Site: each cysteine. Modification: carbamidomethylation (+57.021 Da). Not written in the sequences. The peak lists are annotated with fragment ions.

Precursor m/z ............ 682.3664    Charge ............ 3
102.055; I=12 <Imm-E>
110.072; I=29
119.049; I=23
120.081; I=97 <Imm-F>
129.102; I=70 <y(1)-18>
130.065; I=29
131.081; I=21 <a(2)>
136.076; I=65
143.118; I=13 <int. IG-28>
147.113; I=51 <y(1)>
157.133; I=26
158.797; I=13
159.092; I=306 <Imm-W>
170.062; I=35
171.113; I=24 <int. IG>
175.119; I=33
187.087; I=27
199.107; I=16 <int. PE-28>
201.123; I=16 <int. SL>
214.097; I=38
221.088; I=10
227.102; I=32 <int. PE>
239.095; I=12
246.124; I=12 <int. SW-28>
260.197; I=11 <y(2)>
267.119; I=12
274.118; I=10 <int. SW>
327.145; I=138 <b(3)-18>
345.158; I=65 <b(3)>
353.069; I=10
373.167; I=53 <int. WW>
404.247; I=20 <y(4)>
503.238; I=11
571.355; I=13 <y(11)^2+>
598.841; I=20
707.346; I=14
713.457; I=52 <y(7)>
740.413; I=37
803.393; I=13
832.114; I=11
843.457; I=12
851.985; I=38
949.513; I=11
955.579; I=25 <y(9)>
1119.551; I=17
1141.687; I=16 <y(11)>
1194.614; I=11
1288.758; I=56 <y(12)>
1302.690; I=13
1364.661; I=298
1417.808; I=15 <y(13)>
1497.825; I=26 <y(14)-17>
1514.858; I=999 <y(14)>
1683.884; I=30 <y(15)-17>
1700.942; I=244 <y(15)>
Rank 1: ASWWPEFSVNKPVIGSLK
Confidence: 0.99
Molecular formula: C98H145N23O25; Calculated monoisotopic mass: 2044.0782 Da; Precursor mass error: -0.4 ppm; Share of listed intensity explained: 74%; Bond coverage: 10 of 17

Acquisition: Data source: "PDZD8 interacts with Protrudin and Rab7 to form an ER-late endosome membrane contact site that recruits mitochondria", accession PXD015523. The biological source of the sample is Homo sapiens. Conditions of this sample: strain: HCT116; material: cells; treatment: DSP crosslinking; extract: immunoprecipitation, on-bead tryptic digest. Protease for the digest: trypsin. MS used: Q Exactive Plus. Note that fragments of known charge are reported as if singly charged.